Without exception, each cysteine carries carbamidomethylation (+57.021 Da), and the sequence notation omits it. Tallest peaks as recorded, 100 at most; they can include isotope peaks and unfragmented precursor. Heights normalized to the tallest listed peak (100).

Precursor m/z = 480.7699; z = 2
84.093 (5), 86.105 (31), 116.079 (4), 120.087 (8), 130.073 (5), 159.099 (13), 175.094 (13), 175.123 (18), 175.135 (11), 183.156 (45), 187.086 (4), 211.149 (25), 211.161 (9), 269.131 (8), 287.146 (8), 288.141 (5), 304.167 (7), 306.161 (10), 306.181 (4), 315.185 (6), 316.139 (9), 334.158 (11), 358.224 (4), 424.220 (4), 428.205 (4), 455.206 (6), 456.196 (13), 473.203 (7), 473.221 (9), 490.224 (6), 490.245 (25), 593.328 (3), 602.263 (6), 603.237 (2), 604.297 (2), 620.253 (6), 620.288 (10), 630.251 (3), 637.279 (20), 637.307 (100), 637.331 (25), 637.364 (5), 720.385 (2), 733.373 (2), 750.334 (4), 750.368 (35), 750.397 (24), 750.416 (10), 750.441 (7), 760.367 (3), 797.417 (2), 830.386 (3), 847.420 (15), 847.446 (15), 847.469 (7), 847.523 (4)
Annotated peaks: y1 +R = 175.123, y2 +E = 304.167, y3 +W = 490.245, y4 +F = 637.307, y5 +I = 750.397, y6 +P = 847.446, y6++ = 424.220, b2 +IP = 211.149, y2-NH3 = 287.146, y3-NH3 = 473.221, y4-NH3 = 620.288, y5-NH3 = 733.373, y6-NH3 = 830.386, a2 = 183.156, internal FW-CO = 306.161, internal FW = 334.158
Top hit: IPIFWER
Match confidence: 0.99
PTMs: none
Chemical formula: C48H69N11O10
Monoisotopic mass: 959.5229 Da
Backbone bonds with an ion: 6 of 6
Measured neutral mass: 959.525 Da
Residues the ladder does not order: none

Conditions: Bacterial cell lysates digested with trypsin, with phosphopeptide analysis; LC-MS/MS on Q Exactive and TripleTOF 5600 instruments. Experimental condition: organism: Helicobacter pylori. Peptides were produced with trypsin as the protease.